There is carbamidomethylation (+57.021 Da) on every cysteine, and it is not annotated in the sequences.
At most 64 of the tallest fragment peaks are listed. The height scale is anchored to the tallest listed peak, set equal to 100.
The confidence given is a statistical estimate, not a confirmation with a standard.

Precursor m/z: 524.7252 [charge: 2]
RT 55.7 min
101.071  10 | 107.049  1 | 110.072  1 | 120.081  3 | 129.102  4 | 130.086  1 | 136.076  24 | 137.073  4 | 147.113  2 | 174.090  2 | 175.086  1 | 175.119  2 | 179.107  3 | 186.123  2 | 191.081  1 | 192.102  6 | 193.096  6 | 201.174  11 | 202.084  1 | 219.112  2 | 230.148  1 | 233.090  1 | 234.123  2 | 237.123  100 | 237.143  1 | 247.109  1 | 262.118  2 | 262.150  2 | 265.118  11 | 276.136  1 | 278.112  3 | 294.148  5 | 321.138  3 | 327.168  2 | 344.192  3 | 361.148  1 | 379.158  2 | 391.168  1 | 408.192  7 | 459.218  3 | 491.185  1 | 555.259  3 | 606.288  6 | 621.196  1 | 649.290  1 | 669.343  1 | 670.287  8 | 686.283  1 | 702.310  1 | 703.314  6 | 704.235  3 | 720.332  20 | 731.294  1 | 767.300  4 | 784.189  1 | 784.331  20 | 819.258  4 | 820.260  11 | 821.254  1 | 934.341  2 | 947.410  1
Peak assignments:
147.11  y1
294.15  y2
408.19  y3
670.29  y5
784.33  y6
265.12  b2
379.16  b3
129.10  y1-H2O
130.09  y1-NH3
230.15  y2-CH4SO
276.14  y2-H2O
344.19  y3-CH4SO
391.17  y3-NH3
459.22  y4-CH4SO
606.29  y5-CH4SO
720.33  y6-CH4SO
767.30  y6-NH3
247.11  b2-H2O
361.15  b3-H2O
237.12  a2
234.12  int(NF-CO)
262.12  int(NF)
278.11  int(YN)
491.19  int(NFDN)
120.08  F immonium
136.08  Y immonium
Possible peptides:
* TYNFDNM[Oxidation]K: 0.99
PTMs: oxidation on M7 | Monoisotopic mass: 1047.4331 Da | Explained intensity: 70% | Bonds covered: 5 of 7 | Precursor neutral mass: 1047.436 Da | Residues whose order the peaks leave open: T1-Y2, F4-D5

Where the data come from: organism=Physcomitrium patens. Recorded for this sample: material: protonema; treatment: high light; time: 1 h; mixed genotypes: wild type background (plastid roGFP2 sensor line) and gr1 knockout. The protein sample was treated with trypsin for digestion. Mass spectrometer: Q Exactive. Fragmentation method: HCD.